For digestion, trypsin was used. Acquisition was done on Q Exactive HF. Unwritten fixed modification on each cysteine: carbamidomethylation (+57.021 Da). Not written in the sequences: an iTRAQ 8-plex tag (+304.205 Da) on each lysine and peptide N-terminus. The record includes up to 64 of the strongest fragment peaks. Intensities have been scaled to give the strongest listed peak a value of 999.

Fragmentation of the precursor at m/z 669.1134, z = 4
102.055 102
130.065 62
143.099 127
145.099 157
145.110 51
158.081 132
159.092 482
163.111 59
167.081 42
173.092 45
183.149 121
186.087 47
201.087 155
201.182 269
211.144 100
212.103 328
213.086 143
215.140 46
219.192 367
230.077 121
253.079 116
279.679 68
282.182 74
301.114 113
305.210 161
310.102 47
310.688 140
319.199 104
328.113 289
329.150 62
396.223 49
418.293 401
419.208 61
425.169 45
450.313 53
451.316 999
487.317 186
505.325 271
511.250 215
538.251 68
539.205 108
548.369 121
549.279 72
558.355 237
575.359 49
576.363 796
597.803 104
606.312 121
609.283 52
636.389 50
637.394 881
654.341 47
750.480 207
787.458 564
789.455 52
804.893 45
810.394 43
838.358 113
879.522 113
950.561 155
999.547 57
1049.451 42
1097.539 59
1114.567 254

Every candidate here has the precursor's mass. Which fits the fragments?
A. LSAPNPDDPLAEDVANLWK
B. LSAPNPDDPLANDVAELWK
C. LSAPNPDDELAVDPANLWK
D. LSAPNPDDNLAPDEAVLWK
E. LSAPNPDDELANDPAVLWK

B, namely LSAPNPDDPLANDVAELWK. Matched b and y ions: 10 for A, 12 for B, 10 for C, 10 for D and 10 for E.

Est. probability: 99%
Annotated peaks:
m/z 102.055: imm(E)
m/z 159.092: imm(W)
m/z 173.092: AE-CO internal
m/z 183.149: PL-CO internal
m/z 186.087: AN internal
m/z 201.087: AE internal
m/z 211.144: PL internal
m/z 212.103: PN internal
m/z 213.086: PD internal
m/z 230.077: ND internal
m/z 282.182: PLA internal
m/z 301.114: AND internal
m/z 305.210: intact tag
m/z 310.688: y2-NH3^2
m/z 319.199: y2^2
m/z 328.113: PDD internal
m/z 396.223: PLAN internal
m/z 418.293: b1
m/z 451.316: y1
m/z 487.317: b2-H2O
m/z 505.325: b2
m/z 511.250: PLAND internal
m/z 538.251: PDDPL internal
m/z 539.205: PNPDD internal
m/z 548.369: a3
m/z 558.355: b3-H2O
m/z 576.363: b3
m/z 609.283: PDDPLA internal
m/z 637.394: y2
m/z 750.480: y3
m/z 787.458: b5
m/z 879.522: y4
m/z 950.561: y5
m/z 999.547: b7
m/z 1097.539: b8-NH3
m/z 1114.567: b8